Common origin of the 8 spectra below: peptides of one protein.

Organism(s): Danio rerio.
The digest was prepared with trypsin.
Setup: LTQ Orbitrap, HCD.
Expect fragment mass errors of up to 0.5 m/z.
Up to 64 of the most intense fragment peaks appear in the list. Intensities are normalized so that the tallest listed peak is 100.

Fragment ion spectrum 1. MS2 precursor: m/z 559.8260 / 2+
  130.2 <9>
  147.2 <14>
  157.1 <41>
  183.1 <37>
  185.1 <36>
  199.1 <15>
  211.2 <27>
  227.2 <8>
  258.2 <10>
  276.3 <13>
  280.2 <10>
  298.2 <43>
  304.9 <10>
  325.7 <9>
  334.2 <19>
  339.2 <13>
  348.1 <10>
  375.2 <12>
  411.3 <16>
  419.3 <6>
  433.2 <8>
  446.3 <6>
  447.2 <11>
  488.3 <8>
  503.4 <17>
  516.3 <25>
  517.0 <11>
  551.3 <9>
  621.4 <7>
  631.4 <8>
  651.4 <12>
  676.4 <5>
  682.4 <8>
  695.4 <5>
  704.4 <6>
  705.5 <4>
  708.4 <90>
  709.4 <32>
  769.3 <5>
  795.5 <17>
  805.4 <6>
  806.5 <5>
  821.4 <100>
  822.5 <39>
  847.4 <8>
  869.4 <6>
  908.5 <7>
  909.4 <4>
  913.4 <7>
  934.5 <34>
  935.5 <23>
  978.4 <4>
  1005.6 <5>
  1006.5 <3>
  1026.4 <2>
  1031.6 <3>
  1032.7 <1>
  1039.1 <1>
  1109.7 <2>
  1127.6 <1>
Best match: SPILGYLVEK
Match probability: 99%
Annotation:
  130.2 <9> <unknown>
  147.2 <14> <y1>
  157.1 <41> <a2>
  183.1 <37> <unknown>
  185.1 <36> <b2>
  199.1 <15> <unknown>
  211.2 <27> <unknown>
  227.2 <8> <unknown>
  258.2 <10> <y2-H2O>
  276.3 <13> <y2>
  280.2 <10> <b3-H2O>
  298.2 <43> <b3>
  304.9 <10> <unknown>
  325.7 <9> <unknown>
  334.2 <19> <unknown>
  339.2 <13> <unknown>
  348.1 <10> <unknown>
  375.2 <12> <y3>
  411.3 <16> <b4 or y7++>
  419.3 <6> <unknown>
  433.2 <8> <unknown>
  446.3 <6> <unknown>
  447.2 <11> <unknown>
  488.3 <8> <y4>
  503.4 <17> <unknown>
  516.3 <25> <y9++>
  517.0 <11> <unknown>
  551.3 <9> <unknown>
  621.4 <7> <unknown>
  631.4 <8> <b6>
  651.4 <12> <y5>
  676.4 <5> <unknown>
  682.4 <8> <unknown>
  695.4 <5> <unknown>
  704.4 <6> <unknown>
  705.5 <4> <unknown>
  708.4 <90> <y6>
  709.4 <32> <y6 isotope>
  769.3 <5> <unknown>
  795.5 <17> <unknown>
  805.4 <6> <unknown>
  806.5 <5> <unknown>
  821.4 <100> <y7>
  822.5 <39> <y7 isotope>
  847.4 <8> <unknown>
  869.4 <6> <unknown>
  908.5 <7> <unknown>
  909.4 <4> <unknown>
  913.4 <7> <unknown>
  934.5 <34> <y8>
  935.5 <23> <y8 isotope>
  978.4 <4> <unknown>
  1005.6 <5> <unknown>
  1006.5 <3> <unknown>
  1026.4 <2> <unknown>
  1031.6 <3> <y9>
  1032.7 <1> <y9 isotope>
  1039.1 <1> <unknown>
  1109.7 <2> <unknown>
  1127.6 <1> <unknown>

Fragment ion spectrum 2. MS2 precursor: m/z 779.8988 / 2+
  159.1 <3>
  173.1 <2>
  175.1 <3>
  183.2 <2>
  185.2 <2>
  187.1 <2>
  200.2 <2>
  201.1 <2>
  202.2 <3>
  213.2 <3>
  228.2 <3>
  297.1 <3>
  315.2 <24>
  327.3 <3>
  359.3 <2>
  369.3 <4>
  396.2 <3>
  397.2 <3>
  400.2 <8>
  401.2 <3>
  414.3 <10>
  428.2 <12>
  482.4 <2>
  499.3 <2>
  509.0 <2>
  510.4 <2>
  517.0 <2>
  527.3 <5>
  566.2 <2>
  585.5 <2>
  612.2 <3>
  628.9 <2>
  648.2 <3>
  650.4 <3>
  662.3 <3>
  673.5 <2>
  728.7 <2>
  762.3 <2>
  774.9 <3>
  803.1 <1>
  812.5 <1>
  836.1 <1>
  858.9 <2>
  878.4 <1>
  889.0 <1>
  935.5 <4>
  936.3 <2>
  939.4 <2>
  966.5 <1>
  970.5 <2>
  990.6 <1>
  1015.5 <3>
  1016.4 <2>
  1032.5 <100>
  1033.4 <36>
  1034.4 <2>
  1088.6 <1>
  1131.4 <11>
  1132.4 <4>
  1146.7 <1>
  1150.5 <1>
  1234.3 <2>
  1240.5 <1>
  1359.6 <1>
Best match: ISNLVPGTEYYFR
Match probability: 99%
Annotation:
  159.1 <3> <unknown>
  173.1 <2> <a2>
  175.1 <3> <y1>
  183.2 <2> <unknown>
  185.2 <2> <unknown>
  187.1 <2> <unknown>
  200.2 <2> <unknown>
  201.1 <2> <unknown>
  202.2 <3> <unknown>
  213.2 <3> <unknown>
  228.2 <3> <unknown>
  297.1 <3> <b3-H2O>
  315.2 <24> <b3>
  327.3 <3> <unknown>
  359.3 <2> <unknown>
  369.3 <4> <unknown>
  396.2 <3> <unknown>
  397.2 <3> <unknown>
  400.2 <8> <a4>
  401.2 <3> <unknown>
  414.3 <10> <unknown>
  428.2 <12> <b4>
  482.4 <2> <unknown>
  499.3 <2> <unknown>
  509.0 <2> <unknown>
  510.4 <2> <unknown>
  517.0 <2> <unknown>
  527.3 <5> <b5>
  566.2 <2> <y9++>
  585.5 <2> <unknown>
  612.2 <3> <unknown>
  628.9 <2> <unknown>
  648.2 <3> <y4>
  650.4 <3> <unknown>
  662.3 <3> <unknown>
  673.5 <2> <unknown>
  728.7 <2> <unknown>
  762.3 <2> <unknown>
  774.9 <3> <unknown>
  803.1 <1> <unknown>
  812.5 <1> <unknown>
  836.1 <1> <unknown>
  858.9 <2> <unknown>
  878.4 <1> <unknown>
  889.0 <1> <unknown>
  935.5 <4> <y7>
  936.3 <2> <unknown>
  939.4 <2> <unknown>
  966.5 <1> <unknown>
  970.5 <2> <unknown>
  990.6 <1> <unknown>
  1015.5 <3> <y8-NH3>
  1016.4 <2> <y8-NH3 isotope>
  1032.5 <100> <y8>
  1033.4 <36> <y8 isotope>
  1034.4 <2> <unknown>
  1088.6 <1> <unknown>
  1131.4 <11> <y9>
  1132.4 <4> <y9 isotope>
  1146.7 <1> <unknown>
  1150.5 <1> <unknown>
  1234.3 <2> <unknown>
  1240.5 <1> <unknown>
  1359.6 <1> <unknown>

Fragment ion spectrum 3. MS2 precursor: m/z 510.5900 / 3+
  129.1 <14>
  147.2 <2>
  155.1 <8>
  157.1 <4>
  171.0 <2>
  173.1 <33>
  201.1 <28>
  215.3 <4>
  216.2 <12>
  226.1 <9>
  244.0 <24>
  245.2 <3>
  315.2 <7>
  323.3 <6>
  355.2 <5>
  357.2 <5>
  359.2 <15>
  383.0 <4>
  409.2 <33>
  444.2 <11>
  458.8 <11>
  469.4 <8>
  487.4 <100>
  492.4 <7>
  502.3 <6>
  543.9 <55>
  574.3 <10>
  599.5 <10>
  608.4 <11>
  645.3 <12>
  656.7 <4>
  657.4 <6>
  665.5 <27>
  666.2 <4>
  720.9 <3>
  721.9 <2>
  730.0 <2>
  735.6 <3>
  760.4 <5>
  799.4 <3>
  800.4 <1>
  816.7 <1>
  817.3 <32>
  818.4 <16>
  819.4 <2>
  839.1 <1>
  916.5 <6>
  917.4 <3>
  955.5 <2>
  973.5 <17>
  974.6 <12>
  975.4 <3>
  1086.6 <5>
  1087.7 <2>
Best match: AENEIGVGDASKPSR
Match probability: 99%
Annotation:
  129.1 <14> <unknown>
  147.2 <2> <unknown>
  155.1 <8> <unknown>
  157.1 <4> <y1-H2O>
  171.0 <2> <unknown>
  173.1 <33> <a2>
  201.1 <28> <b2>
  215.3 <4> <unknown>
  216.2 <12> <unknown>
  226.1 <9> <unknown>
  244.0 <24> <y4++ or y2-H2O>
  245.2 <3> <unknown>
  315.2 <7> <b3>
  323.3 <6> <y6++>
  355.2 <5> <unknown>
  357.2 <5> <unknown>
  359.2 <15> <y3>
  383.0 <4> <unknown>
  409.2 <33> <y8++>
  444.2 <11> <b4>
  458.8 <11> <y9++>
  469.4 <8> <unknown>
  487.4 <100> <y10++ or y4>
  492.4 <7> <unknown>
  502.3 <6> <unknown>
  543.9 <55> <y11++>
  574.3 <10> <y5>
  599.5 <10> <y12-H2O++>
  608.4 <11> <y12++>
  645.3 <12> <y6>
  656.7 <4> <unknown>
  657.4 <6> <unknown>
  665.5 <27> <y13++>
  666.2 <4> <unknown>
  720.9 <3> <y14-H2O++>
  721.9 <2> <unknown>
  730.0 <2> <y14++>
  735.6 <3> <unknown>
  760.4 <5> <y7>
  799.4 <3> <y8-H2O>
  800.4 <1> <y8-H2O isotope>
  816.7 <1> <unknown>
  817.3 <32> <y8>
  818.4 <16> <y8 isotope>
  819.4 <2> <unknown>
  839.1 <1> <unknown>
  916.5 <6> <y9>
  917.4 <3> <y9 isotope>
  955.5 <2> <y10-H2O>
  973.5 <17> <y10>
  974.6 <12> <y10 isotope>
  975.4 <3> <unknown>
  1086.6 <5> <y11>
  1087.7 <2> <y11 isotope>

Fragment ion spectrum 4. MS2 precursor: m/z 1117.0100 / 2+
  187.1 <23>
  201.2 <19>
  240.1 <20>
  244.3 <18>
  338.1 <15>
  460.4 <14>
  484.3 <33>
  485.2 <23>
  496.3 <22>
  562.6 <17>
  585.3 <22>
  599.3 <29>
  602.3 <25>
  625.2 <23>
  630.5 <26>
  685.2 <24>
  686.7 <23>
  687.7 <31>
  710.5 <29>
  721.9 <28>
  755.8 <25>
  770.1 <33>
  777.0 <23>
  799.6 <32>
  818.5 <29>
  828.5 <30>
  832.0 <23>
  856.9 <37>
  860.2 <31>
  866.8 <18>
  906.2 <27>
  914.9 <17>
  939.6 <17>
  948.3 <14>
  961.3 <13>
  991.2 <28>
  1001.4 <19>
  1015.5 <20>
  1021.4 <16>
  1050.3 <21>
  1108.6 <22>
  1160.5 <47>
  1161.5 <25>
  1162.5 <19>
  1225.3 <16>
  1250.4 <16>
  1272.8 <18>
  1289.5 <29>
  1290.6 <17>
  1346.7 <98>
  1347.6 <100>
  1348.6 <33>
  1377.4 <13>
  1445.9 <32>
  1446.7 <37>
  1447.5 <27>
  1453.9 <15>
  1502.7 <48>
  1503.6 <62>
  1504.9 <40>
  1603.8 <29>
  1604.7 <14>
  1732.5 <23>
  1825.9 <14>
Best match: VSAENETGVGEC[Carbamidomethyl]SDLSLFYR
Match probability: 99%
Annotation:
  187.1 <23> <b2>
  201.2 <19> <unknown>
  240.1 <20> <b3-H2O>
  244.3 <18> <unknown>
  338.1 <15> <y2>
  460.4 <14> <unknown>
  484.3 <33> <b5-NH3>
  485.2 <23> <y3>
  496.3 <22> <unknown>
  562.6 <17> <unknown>
  585.3 <22> <unknown>
  599.3 <29> <unknown>
  602.3 <25> <a6>
  625.2 <23> <unknown>
  630.5 <26> <b6>
  685.2 <24> <unknown>
  686.7 <23> <unknown>
  687.7 <31> <unknown>
  710.5 <29> <unknown>
  721.9 <28> <unknown>
  755.8 <25> <unknown>
  770.1 <33> <unknown>
  777.0 <23> <unknown>
  799.6 <32> <unknown>
  818.5 <29> <unknown>
  828.5 <30> <unknown>
  832.0 <23> <unknown>
  856.9 <37> <unknown>
  860.2 <31> <unknown>
  866.8 <18> <unknown>
  906.2 <27> <unknown>
  914.9 <17> <y16-H2O++>
  939.6 <17> <unknown>
  948.3 <14> <unknown>
  961.3 <13> <unknown>
  991.2 <28> <unknown>
  1001.4 <19> <unknown>
  1015.5 <20> <unknown>
  1021.4 <16> <unknown>
  1050.3 <21> <unknown>
  1108.6 <22> <unknown>
  1160.5 <47> <y9>
  1161.5 <25> <y9 isotope>
  1162.5 <19> <unknown>
  1225.3 <16> <unknown>
  1250.4 <16> <unknown>
  1272.8 <18> <unknown>
  1289.5 <29> <y10>
  1290.6 <17> <y10 isotope>
  1346.7 <98> <y11>
  1347.6 <100> <y11 isotope>
  1348.6 <33> <unknown>
  1377.4 <13> <unknown>
  1445.9 <32> <y12>
  1446.7 <37> <unknown>
  1447.5 <27> <unknown>
  1453.9 <15> <unknown>
  1502.7 <48> <y13>
  1503.6 <62> <unknown>
  1504.9 <40> <unknown>
  1603.8 <29> <y14>
  1604.7 <14> <y14 isotope>
  1732.5 <23> <unknown>
  1825.9 <14> <unknown>

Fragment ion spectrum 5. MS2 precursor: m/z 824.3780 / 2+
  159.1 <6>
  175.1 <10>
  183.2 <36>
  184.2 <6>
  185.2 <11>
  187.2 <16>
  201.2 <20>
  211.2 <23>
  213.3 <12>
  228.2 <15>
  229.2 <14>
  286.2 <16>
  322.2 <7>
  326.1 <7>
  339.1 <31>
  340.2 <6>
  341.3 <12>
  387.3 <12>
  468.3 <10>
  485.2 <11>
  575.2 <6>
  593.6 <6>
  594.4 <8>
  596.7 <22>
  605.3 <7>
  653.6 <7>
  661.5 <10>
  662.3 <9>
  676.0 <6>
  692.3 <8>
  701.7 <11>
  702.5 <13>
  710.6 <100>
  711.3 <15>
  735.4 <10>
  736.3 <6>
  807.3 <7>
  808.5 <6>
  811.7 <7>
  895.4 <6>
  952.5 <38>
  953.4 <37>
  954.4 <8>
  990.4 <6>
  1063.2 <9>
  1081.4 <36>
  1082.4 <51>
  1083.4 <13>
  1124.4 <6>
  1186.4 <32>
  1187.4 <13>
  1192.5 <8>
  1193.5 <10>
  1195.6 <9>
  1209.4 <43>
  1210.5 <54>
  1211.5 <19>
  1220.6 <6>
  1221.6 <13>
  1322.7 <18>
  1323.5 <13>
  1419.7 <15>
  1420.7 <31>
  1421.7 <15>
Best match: VEPLQEGC[Carbamidomethyl]SYYFR
Match probability: 99%
Annotation:
  159.1 <6> <unknown>
  175.1 <10> <y1>
  183.2 <36> <unknown>
  184.2 <6> <unknown>
  185.2 <11> <unknown>
  187.2 <16> <unknown>
  201.2 <20> <a2>
  211.2 <23> <b2-H2O>
  213.3 <12> <unknown>
  228.2 <15> <unknown>
  229.2 <14> <b2>
  286.2 <16> <unknown>
  322.2 <7> <y2>
  326.1 <7> <unknown>
  339.1 <31> <unknown>
  340.2 <6> <unknown>
  341.3 <12> <unknown>
  387.3 <12> <unknown>
  468.3 <10> <y3-NH3>
  485.2 <11> <unknown>
  575.2 <6> <unknown>
  593.6 <6> <unknown>
  594.4 <8> <unknown>
  596.7 <22> <unknown>
  605.3 <7> <y9++>
  653.6 <7> <unknown>
  661.5 <10> <unknown>
  662.3 <9> <unknown>
  676.0 <6> <unknown>
  692.3 <8> <unknown>
  701.7 <11> <unknown>
  702.5 <13> <unknown>
  710.6 <100> <y11++>
  711.3 <15> <unknown>
  735.4 <10> <y5>
  736.3 <6> <unknown>
  807.3 <7> <unknown>
  808.5 <6> <unknown>
  811.7 <7> <unknown>
  895.4 <6> <unknown>
  952.5 <38> <y7>
  953.4 <37> <unknown>
  954.4 <8> <unknown>
  990.4 <6> <unknown>
  1063.2 <9> <unknown>
  1081.4 <36> <y8>
  1082.4 <51> <unknown>
  1083.4 <13> <unknown>
  1124.4 <6> <unknown>
  1186.4 <32> <unknown>
  1187.4 <13> <unknown>
  1192.5 <8> <y9-NH3>
  1193.5 <10> <unknown>
  1195.6 <9> <unknown>
  1209.4 <43> <y9>
  1210.5 <54> <unknown>
  1211.5 <19> <unknown>
  1220.6 <6> <unknown>
  1221.6 <13> <unknown>
  1322.7 <18> <y10>
  1323.5 <13> <y10 isotope>
  1419.7 <15> <y11>
  1420.7 <31> <unknown>
  1421.7 <15> <unknown>

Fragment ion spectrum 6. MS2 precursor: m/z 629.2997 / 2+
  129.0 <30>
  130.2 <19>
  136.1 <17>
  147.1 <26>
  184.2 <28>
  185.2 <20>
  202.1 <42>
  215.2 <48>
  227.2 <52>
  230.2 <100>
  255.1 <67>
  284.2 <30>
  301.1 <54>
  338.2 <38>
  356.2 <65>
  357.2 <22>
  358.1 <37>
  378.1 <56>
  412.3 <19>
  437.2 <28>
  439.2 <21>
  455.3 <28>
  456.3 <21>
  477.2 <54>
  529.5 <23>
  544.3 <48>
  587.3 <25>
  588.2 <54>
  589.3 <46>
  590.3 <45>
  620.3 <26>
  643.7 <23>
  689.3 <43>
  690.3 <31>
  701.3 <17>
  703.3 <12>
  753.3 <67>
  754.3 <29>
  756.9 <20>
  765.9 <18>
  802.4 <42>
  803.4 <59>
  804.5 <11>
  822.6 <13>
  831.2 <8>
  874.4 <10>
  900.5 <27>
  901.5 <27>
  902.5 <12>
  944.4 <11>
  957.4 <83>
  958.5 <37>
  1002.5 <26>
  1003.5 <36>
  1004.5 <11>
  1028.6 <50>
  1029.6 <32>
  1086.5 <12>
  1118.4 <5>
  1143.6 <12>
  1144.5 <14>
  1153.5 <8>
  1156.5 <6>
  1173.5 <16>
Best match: NDAGFYIVC[Carbamidomethyl]AK
Match probability: 99%
Annotation:
  129.0 <30> <y1-H2O>
  130.2 <19> <unknown>
  136.1 <17> <Y immonium>
  147.1 <26> <y1>
  184.2 <28> <unknown>
  185.2 <20> <unknown>
  202.1 <42> <a2>
  215.2 <48> <unknown>
  227.2 <52> <unknown>
  230.2 <100> <b2>
  255.1 <67> <unknown>
  284.2 <30> <unknown>
  301.1 <54> <b3>
  338.2 <38> <unknown>
  356.2 <65> <unknown>
  357.2 <22> <unknown>
  358.1 <37> <b4>
  378.1 <56> <y3>
  412.3 <19> <unknown>
  437.2 <28> <unknown>
  439.2 <21> <unknown>
  455.3 <28> <unknown>
  456.3 <21> <unknown>
  477.2 <54> <y4>
  529.5 <23> <unknown>
  544.3 <48> <unknown>
  587.3 <25> <unknown>
  588.2 <54> <unknown>
  589.3 <46> <unknown>
  590.3 <45> <y5>
  620.3 <26> <parent-H2O++>
  643.7 <23> <unknown>
  689.3 <43> <unknown>
  690.3 <31> <unknown>
  701.3 <17> <unknown>
  703.3 <12> <unknown>
  753.3 <67> <y6>
  754.3 <29> <y6 isotope>
  756.9 <20> <unknown>
  765.9 <18> <unknown>
  802.4 <42> <unknown>
  803.4 <59> <unknown>
  804.5 <11> <unknown>
  822.6 <13> <unknown>
  831.2 <8> <unknown>
  874.4 <10> <unknown>
  900.5 <27> <y7>
  901.5 <27> <unknown>
  902.5 <12> <unknown>
  944.4 <11> <unknown>
  957.4 <83> <y8>
  958.5 <37> <y8 isotope>
  1002.5 <26> <unknown>
  1003.5 <36> <unknown>
  1004.5 <11> <unknown>
  1028.6 <50> <y9>
  1029.6 <32> <y9 isotope>
  1086.5 <12> <unknown>
  1118.4 <5> <unknown>
  1143.6 <12> <y10>
  1144.5 <14> <unknown>
  1153.5 <8> <unknown>
  1156.5 <6> <unknown>
  1173.5 <16> <unknown>

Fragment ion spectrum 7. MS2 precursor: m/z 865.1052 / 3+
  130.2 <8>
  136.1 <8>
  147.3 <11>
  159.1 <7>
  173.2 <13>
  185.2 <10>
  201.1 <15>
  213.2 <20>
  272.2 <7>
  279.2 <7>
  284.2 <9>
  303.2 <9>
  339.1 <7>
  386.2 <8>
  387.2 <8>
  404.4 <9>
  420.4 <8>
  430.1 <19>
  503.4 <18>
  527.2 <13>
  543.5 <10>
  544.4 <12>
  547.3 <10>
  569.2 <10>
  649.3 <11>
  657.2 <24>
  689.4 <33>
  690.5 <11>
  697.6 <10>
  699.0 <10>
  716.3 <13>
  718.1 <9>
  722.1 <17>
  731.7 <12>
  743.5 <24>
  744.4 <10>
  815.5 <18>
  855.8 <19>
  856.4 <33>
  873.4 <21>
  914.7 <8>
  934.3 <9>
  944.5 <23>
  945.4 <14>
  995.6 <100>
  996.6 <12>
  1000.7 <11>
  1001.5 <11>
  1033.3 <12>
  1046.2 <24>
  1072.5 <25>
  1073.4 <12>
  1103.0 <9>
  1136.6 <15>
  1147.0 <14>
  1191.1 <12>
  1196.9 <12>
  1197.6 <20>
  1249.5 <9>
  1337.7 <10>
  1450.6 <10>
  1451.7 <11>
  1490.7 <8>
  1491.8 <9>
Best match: VTTSNTPTSTILQITEAC[Carbamidomethyl]KDDLGK
Match probability: 99%
Annotation:
  130.2 <8> <y1-NH3>
  136.1 <8> <unknown>
  147.3 <11> <y1>
  159.1 <7> <y3++>
  173.2 <13> <a2>
  185.2 <10> <unknown>
  201.1 <15> <b2>
  213.2 <20> <unknown>
  272.2 <7> <unknown>
  279.2 <7> <unknown>
  284.2 <9> <b3-H2O>
  303.2 <9> <unknown>
  339.1 <7> <unknown>
  386.2 <8> <unknown>
  387.2 <8> <unknown>
  404.4 <9> <unknown>
  420.4 <8> <unknown>
  430.1 <19> <unknown>
  503.4 <18> <b5>
  527.2 <13> <unknown>
  543.5 <10> <unknown>
  544.4 <12> <unknown>
  547.3 <10> <y5>
  569.2 <10> <y15+++ or y10++>
  649.3 <11> <unknown>
  657.2 <24> <unknown>
  689.4 <33> <y12++>
  690.5 <11> <unknown>
  697.6 <10> <unknown>
  699.0 <10> <unknown>
  716.3 <13> <unknown>
  718.1 <9> <unknown>
  722.1 <17> <unknown>
  731.7 <12> <unknown>
  743.5 <24> <unknown>
  744.4 <10> <unknown>
  815.5 <18> <unknown>
  855.8 <19> <unknown>
  856.4 <33> <unknown>
  873.4 <21> <unknown>
  914.7 <8> <unknown>
  934.3 <9> <unknown>
  944.5 <23> <unknown>
  945.4 <14> <unknown>
  995.6 <100> <y18++>
  996.6 <12> <unknown>
  1000.7 <11> <unknown>
  1001.5 <11> <unknown>
  1033.3 <12> <unknown>
  1046.2 <24> <y19++>
  1072.5 <25> <unknown>
  1073.4 <12> <unknown>
  1103.0 <9> <y20++>
  1136.6 <15> <y10>
  1147.0 <14> <y21++>
  1191.1 <12> <unknown>
  1196.9 <12> <unknown>
  1197.6 <20> <y22++>
  1249.5 <9> <y11>
  1337.7 <10> <unknown>
  1450.6 <10> <unknown>
  1451.7 <11> <unknown>
  1490.7 <8> <y13>
  1491.8 <9> <unknown>

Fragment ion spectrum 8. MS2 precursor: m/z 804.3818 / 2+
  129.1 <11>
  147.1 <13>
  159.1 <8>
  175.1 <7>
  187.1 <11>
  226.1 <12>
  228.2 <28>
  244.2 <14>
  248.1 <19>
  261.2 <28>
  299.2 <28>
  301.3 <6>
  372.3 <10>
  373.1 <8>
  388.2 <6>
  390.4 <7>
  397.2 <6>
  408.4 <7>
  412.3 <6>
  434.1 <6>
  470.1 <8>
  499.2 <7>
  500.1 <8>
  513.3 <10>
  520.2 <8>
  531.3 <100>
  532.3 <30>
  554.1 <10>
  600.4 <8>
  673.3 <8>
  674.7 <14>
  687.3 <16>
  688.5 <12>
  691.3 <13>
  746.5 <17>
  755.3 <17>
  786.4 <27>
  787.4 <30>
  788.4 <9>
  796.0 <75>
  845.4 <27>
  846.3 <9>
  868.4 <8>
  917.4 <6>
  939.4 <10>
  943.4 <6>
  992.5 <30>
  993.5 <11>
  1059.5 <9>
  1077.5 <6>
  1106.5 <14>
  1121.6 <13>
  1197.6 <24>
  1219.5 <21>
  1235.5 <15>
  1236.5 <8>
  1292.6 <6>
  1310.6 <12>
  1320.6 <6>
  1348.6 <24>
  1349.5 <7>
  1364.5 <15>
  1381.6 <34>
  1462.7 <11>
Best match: VSGENEFGTGVPADTK
Match probability: 99%
Annotation:
  129.1 <11> <y1-H2O>
  147.1 <13> <y1>
  159.1 <8> <a2>
  175.1 <7> <unknown>
  187.1 <11> <b2>
  226.1 <12> <b3-H2O>
  228.2 <28> <unknown>
  244.2 <14> <b3>
  248.1 <19> <y2>
  261.2 <28> <unknown>
  299.2 <28> <unknown>
  301.3 <6> <unknown>
  372.3 <10> <unknown>
  373.1 <8> <b4>
  388.2 <6> <unknown>
  390.4 <7> <unknown>
  397.2 <6> <unknown>
  408.4 <7> <unknown>
  412.3 <6> <unknown>
  434.1 <6> <y4>
  470.1 <8> <b5-NH3>
  499.2 <7> <unknown>
  500.1 <8> <unknown>
  513.3 <10> <y5-H2O>
  520.2 <8> <unknown>
  531.3 <100> <y5>
  532.3 <30> <y5 isotope>
  554.1 <10> <unknown>
  600.4 <8> <unknown>
  673.3 <8> <unknown>
  674.7 <14> <unknown>
  687.3 <16> <y7>
  688.5 <12> <unknown>
  691.3 <13> <unknown>
  746.5 <17> <unknown>
  755.3 <17> <y15++>
  786.4 <27> <unknown>
  787.4 <30> <unknown>
  788.4 <9> <y8>
  796.0 <75> <unknown>
  845.4 <27> <y9>
  846.3 <9> <y9 isotope>
  868.4 <8> <unknown>
  917.4 <6> <unknown>
  939.4 <10> <unknown>
  943.4 <6> <unknown>
  992.5 <30> <y10>
  993.5 <11> <y10 isotope>
  1059.5 <9> <unknown>
  1077.5 <6> <b11>
  1106.5 <14> <unknown>
  1121.6 <13> <y11>
  1197.6 <24> <unknown>
  1219.5 <21> <unknown>
  1235.5 <15> <y12>
  1236.5 <8> <y12 isotope>
  1292.6 <6> <unknown>
  1310.6 <12> <unknown>
  1320.6 <6> <unknown>
  1348.6 <24> <unknown>
  1349.5 <7> <unknown>
  1364.5 <15> <y13>
  1381.6 <34> <unknown>
  1462.7 <11> <unknown>

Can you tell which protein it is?
Titin isoform X1 (ttn.1, A0AC58GHJ4).